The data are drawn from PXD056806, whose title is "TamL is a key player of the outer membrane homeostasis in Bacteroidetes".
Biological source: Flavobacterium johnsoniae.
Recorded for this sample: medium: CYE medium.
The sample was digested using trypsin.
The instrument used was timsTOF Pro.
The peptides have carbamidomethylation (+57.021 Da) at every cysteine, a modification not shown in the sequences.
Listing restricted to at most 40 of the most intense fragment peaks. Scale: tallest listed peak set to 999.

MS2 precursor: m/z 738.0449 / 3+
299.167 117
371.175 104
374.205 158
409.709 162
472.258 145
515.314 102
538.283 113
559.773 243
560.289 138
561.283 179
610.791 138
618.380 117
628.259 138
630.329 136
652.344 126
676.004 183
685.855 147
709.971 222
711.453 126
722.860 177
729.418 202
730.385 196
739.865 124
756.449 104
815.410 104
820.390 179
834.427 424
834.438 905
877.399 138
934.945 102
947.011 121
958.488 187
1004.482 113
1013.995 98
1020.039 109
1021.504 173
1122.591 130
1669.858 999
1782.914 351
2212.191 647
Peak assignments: b3 = 299.167; internal-NFLP = 472.258; y4 = 538.283; b10 2+ = 559.773; b6 = 630.329; y7 = 834.438; b9 = 1004.482; y17 2+ = 1021.504; y14 = 1669.858; y15 = 1782.914
Best candidate: VAQMLSMDKNFLPQAYVEK
Confidence: 99%
Mods: none | Molecular formula: C99H158N24O29S2 | Bond coverage: 9 of 18 | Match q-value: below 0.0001 | Precursor neutral mass: 2211.113 Da